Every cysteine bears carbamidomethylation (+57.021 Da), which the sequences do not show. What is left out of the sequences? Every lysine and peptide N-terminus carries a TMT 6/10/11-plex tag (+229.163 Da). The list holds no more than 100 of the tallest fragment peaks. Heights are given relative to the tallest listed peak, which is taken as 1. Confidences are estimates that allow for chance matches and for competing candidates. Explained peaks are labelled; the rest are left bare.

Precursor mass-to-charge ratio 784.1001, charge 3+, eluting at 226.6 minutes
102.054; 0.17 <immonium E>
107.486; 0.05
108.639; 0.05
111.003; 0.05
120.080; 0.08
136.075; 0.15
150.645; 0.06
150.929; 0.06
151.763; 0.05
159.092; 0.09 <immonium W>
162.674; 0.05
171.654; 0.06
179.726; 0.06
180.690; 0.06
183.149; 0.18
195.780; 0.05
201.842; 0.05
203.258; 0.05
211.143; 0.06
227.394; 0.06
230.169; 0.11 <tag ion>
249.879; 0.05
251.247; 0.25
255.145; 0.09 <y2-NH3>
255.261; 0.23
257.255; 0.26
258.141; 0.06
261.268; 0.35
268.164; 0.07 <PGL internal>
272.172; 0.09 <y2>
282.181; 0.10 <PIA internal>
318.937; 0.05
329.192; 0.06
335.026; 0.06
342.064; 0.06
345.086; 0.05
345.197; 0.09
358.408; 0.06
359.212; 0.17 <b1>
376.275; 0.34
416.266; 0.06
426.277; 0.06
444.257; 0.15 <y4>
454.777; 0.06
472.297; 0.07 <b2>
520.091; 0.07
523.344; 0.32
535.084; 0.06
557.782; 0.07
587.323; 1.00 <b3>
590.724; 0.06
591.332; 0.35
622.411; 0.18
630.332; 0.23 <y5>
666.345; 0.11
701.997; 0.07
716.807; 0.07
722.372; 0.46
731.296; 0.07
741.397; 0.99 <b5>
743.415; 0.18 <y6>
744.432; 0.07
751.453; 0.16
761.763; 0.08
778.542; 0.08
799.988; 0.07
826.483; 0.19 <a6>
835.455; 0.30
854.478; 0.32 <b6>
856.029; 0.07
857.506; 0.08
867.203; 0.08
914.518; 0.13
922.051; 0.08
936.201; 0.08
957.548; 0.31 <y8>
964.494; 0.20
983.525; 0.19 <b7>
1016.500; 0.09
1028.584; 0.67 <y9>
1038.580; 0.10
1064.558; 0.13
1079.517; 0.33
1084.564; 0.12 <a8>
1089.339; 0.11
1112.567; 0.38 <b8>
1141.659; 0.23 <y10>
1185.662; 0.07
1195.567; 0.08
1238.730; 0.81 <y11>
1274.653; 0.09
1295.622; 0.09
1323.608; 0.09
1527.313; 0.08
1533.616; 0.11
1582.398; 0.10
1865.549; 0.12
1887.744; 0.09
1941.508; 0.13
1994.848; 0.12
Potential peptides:
  ELDPGLEEPIATLIWATPR - 99%
Mods: only the fixed ones | Chemical formula: C105[13C]4H173N24[15N]O32 | Monoisotopic mass: 2349.2783 Da | Precursor mass error: +0.1 ppm | Intensity explained: 44% | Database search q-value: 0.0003 | From protein: IST1 homolog (MGAL_10B034749, A0A8B6EWB6) | Organism: Mytilus galloprovincialis | Precursor neutral mass: 2349.278 Da

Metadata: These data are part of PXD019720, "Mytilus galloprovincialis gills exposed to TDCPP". This sample is of Mytilus galloprovincialis origin. Sample details: run type: fraction series; material: gills; mixed conditions: control, solvent control (acetone) and TDCPP 10 µg/L at 7 and 28 days; extract: high pH reversed-phase peptide fraction; fraction: fraction 4. Cleavage enzyme: trypsin. The data come from LTQ Orbitrap Elite.